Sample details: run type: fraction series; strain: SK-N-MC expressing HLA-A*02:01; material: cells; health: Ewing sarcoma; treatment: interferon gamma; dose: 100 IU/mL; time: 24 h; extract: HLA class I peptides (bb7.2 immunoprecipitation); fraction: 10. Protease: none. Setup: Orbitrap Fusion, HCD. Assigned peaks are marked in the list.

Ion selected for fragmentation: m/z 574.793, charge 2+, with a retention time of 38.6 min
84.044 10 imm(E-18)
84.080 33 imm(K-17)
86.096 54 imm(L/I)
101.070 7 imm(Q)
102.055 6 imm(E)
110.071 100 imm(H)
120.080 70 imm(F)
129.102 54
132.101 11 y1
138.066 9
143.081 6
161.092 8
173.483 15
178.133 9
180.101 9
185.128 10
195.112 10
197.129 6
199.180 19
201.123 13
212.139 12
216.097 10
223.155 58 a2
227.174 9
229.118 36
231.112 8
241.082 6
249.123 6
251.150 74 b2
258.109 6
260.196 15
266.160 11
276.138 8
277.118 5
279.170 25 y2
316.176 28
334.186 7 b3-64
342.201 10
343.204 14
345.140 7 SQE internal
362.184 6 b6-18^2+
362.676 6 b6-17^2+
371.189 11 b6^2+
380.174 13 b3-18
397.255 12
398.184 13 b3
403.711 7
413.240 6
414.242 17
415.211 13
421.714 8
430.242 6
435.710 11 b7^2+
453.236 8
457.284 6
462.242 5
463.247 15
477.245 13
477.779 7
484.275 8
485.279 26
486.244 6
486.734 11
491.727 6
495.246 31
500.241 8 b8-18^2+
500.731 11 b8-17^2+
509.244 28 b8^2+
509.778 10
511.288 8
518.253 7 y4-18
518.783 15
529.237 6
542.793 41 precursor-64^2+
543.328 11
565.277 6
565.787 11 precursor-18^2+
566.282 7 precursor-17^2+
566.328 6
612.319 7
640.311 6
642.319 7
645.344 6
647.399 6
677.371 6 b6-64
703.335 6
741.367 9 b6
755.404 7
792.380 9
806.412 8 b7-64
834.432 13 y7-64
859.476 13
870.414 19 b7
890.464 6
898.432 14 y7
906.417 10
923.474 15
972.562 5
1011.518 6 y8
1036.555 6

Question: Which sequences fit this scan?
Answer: HLM(ox)KSQEFL - confident, 99%
Likely also present: ILM(ox)EHIHKL (2+, m/z 575.33): b2 227.174, y2 260.196, y3 397.255, b5 640.311, y5 647.399, y7 923.474, y8 1036.555